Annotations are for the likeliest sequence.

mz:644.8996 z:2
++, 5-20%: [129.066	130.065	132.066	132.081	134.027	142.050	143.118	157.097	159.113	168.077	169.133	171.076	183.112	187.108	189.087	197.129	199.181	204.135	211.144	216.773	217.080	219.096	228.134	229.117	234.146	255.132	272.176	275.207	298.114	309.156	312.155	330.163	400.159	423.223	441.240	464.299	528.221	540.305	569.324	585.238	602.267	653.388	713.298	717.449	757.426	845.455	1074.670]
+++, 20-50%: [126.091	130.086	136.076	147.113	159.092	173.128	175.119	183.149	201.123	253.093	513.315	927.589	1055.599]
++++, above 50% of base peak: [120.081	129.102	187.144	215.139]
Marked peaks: 147.113 is y1 +K, 275.207 is y2 +K, 717.449 is y6, 927.589 is y8 +PL, 464.299 is y8²⁺, 215.139 is b2 +TL, 129.102 is y1-H2O, 130.086 is y1-NH3, 197.129 is b2-H2O, 187.144 is a2, 312.155 is int. TEV-H2O, 330.163 is int. TEV, 540.305 is int. PLTEV, 653.388 is int. PLTEVI, 120.081 is imm F
Best candidate: TLFPLTEVIKK
Estimated confidence: 98%
Calculated monoisotopic mass: 1287.7802 Da | Error: +3.4 ppm | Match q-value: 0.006 | Protein: X-ray repair cross-complementing protein 5 (Xrcc5, P27641)

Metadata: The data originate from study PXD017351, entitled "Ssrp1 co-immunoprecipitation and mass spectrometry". The sample originates from Mus musculus. Experimental condition: strain: E14 embryonic stem cells; material: cells; treatment: bait: 3HA-Ssrp1; extract: anti-HA immunoprecipitation. Digestion protease: trypsin. Instrument: Q Exactive; fragmentation: HCD.